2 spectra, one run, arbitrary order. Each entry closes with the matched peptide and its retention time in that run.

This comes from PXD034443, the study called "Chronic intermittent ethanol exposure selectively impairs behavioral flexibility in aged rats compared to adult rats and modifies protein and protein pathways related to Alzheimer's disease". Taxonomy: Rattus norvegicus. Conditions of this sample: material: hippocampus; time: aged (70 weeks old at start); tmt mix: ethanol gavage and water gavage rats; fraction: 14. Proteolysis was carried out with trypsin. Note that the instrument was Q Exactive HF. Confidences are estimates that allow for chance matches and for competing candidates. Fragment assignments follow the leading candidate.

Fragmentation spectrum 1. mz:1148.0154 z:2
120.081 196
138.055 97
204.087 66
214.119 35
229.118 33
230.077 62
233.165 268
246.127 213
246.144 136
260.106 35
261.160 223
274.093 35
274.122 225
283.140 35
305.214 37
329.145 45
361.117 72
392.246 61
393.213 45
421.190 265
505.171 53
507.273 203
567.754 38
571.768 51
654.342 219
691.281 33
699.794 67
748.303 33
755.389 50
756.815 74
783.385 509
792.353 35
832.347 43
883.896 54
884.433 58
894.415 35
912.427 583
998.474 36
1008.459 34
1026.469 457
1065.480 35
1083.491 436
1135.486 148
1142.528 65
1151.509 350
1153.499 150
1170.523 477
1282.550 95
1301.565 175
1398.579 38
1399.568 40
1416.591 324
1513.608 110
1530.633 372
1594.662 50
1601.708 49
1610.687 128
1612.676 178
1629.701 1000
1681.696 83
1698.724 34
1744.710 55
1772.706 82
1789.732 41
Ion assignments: 246.14 = y2+ +LN; 393.21 = y3+ +F; 392.25 = b1+ +[TMTpro]-S; 507.27 = b2+ +D; 654.34 = b3+ +F; 783.39 = b4+ +E; 912.43 = b5+ +E; 1026.47 = b6+ +N; 1083.49 = b7+ +G; 1170.52 = b8+ +S; 1301.57 = b9+ +M; 1416.59 = b10+ +D; 1530.63 = b11+ +N; 1629.70 = b12+ +V; 1789.73 = b13+ +C[Carbamidomethyl]; 229.12 = y2-NH3+; 894.42 = b5-H2O+; 1008.46 = b6-H2O+; 1065.48 = b7-H2O+; 1153.50 = b8-NH3+; 1398.58 = b10-H2O+; 1399.57 = b10-NH3+; 1513.61 = b11-NH3+; 1612.68 = b12-NH3+; 1772.71 = b13-NH3+; 755.39 = a4+; 884.43 = a5+; 998.47 = a6+; 1142.53 = a8+; 1601.71 = a12+; 214.12 = int NV; 230.08 = int DN; 233.17 = int LF-CO; 246.13 = int C[Carbamidomethyl]L-CO; 260.11 = int VC[Carbamidomethyl]; 261.16 = int LF; 274.12 = int C[Carbamidomethyl]L; 329.15 = int DNV; 361.12 = int MDN; 421.19 = int C[Carbamidomethyl]LF; 120.08 = imm. F; 305.21 = intact tag
Best match: [TMTpro]-SDFEENGSMDNVC[Carbamidomethyl]LFLN
Estimated probability: 99%
Retention time: 98.4 min

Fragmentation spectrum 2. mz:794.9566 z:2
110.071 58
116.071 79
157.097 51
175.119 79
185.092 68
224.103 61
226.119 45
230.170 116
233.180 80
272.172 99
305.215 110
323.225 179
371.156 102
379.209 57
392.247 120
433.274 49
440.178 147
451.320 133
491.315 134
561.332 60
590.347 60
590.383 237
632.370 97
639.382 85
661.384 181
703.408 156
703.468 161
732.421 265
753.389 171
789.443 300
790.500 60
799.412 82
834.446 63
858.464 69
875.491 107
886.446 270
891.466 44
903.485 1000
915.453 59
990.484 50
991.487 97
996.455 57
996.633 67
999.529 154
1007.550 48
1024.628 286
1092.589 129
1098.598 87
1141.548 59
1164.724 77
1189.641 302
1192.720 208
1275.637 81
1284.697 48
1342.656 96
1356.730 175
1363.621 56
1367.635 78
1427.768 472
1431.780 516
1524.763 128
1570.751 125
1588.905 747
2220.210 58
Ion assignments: 451.32 = y1+ +K[TMTpro]; 639.38 = y3+ +GM; 799.41 = y4+ +C[Carbamidomethyl]; 886.45 = y5+ +S; 999.53 = y6+ +I; 1098.60 = y7+ +V; 392.25 = b1+ +[TMTpro]-S; 491.32 = b2+ +V; 590.38 = b3+ +V; 703.47 = b4+ +I; 790.50 = b5+ +S; 1007.55 = b7+ +C[Carbamidomethyl]G; 1588.91 = prec+; 305.22 = intact tag
Best match: [TMTpro]-SVVISC[Carbamidomethyl]GMK[TMTpro]
Estimated probability: 99%
Retention time: 56.1 min